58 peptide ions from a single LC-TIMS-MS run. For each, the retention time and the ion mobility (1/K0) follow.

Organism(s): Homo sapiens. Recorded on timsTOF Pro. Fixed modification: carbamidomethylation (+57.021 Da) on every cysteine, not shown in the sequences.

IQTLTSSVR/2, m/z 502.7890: 31.1 min, 1/K0 0.848
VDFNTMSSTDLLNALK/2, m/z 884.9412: 87.5 min, 1/K0 1.122
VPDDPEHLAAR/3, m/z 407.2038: 31.3 min, 1/K0 0.773
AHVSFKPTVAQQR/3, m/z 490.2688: 24.0 min, 1/K0 0.837
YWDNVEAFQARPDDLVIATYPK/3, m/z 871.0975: 80.3 min, 1/K0 0.982
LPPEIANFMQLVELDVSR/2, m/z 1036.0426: 109.0 min, 1/K0 1.187
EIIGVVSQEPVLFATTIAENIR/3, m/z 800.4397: 105.9 min, 1/K0 1.041
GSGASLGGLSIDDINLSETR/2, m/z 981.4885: 76.5 min, 1/K0 1.146
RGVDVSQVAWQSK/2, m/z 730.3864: 39.5 min, 1/K0 0.993
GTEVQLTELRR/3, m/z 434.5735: 36.7 min, 1/K0 0.761
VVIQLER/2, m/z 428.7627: 38.6 min, 1/K0 0.805
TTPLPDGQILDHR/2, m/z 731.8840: 46.7 min, 1/K0 1.004
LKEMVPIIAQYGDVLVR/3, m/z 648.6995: 81.7 min, 1/K0 0.871
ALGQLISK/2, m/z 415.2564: 37.2 min, 1/K0 0.765
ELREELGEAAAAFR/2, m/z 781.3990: 59.6 min, 1/K0 1.033
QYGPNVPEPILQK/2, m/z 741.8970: 54.6 min, 1/K0 1.016
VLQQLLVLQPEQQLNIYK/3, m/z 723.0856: 87.5 min, 1/K0 0.884
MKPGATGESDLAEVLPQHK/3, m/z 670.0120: 44.6 min, 1/K0 0.930
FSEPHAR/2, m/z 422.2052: 14.0 min, 1/K0 0.780
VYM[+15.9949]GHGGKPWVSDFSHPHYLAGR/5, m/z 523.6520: 42.7 min, 1/K0 0.847
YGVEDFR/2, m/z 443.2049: 39.7 min, 1/K0 0.817
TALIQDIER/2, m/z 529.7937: 46.8 min, 1/K0 0.855
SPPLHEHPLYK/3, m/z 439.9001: 23.0 min, 1/K0 0.773
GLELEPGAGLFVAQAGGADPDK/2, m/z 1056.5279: 79.3 min, 1/K0 1.210
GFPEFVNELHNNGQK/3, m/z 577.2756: 55.6 min, 1/K0 0.822
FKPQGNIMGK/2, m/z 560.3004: 27.0 min, 1/K0 0.887
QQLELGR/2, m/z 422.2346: 27.3 min, 1/K0 0.791
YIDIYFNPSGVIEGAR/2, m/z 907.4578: 84.2 min, 1/K0 1.122
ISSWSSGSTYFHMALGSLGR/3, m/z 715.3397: 78.3 min, 1/K0 0.912
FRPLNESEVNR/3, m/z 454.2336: 30.1 min, 1/K0 0.780
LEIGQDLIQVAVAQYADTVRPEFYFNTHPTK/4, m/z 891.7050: 102.5 min, 1/K0 1.049
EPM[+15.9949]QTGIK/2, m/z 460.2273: 12.2 min, 1/K0 0.798
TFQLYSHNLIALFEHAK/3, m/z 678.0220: 79.9 min, 1/K0 0.943
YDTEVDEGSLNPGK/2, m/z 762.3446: 40.3 min, 1/K0 0.990
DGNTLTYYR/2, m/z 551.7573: 36.4 min, 1/K0 0.885
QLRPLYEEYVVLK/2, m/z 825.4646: 64.3 min, 1/K0 1.097
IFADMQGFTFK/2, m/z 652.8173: 73.7 min, 1/K0 0.952
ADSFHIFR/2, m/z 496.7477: 42.5 min, 1/K0 0.842
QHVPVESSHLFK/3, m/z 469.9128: 31.2 min, 1/K0 0.790
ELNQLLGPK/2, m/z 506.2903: 44.4 min, 1/K0 0.862
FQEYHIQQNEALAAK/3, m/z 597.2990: 40.7 min, 1/K0 0.906
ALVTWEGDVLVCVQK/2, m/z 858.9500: 76.8 min, 1/K0 1.102
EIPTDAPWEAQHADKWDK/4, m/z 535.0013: 49.2 min, 1/K0 0.825
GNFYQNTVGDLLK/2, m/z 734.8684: 73.9 min, 1/K0 1.033
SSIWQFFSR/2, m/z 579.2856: 81.4 min, 1/K0 0.866
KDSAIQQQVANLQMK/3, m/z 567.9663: 44.5 min, 1/K0 0.792
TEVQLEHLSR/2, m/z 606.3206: 31.7 min, 1/K0 0.921
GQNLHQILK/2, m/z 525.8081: 25.5 min, 1/K0 0.865
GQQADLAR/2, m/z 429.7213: 10.7 min, 1/K0 0.776
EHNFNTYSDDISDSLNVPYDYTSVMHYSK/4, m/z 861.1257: 76.8 min, 1/K0 1.017
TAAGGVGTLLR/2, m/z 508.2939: 43.0 min, 1/K0 0.858
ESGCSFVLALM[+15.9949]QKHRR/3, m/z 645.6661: 57.7 min, 1/K0 0.865
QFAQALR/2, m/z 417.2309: 28.4 min, 1/K0 0.775
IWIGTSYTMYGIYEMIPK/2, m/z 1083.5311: 103.6 min, 1/K0 1.229
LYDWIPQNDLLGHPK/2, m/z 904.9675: 71.2 min, 1/K0 1.154
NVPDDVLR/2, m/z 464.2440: 37.7 min, 1/K0 0.805
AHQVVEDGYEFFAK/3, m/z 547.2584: 53.4 min, 1/K0 0.847
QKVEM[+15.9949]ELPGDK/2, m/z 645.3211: 22.2 min, 1/K0 0.917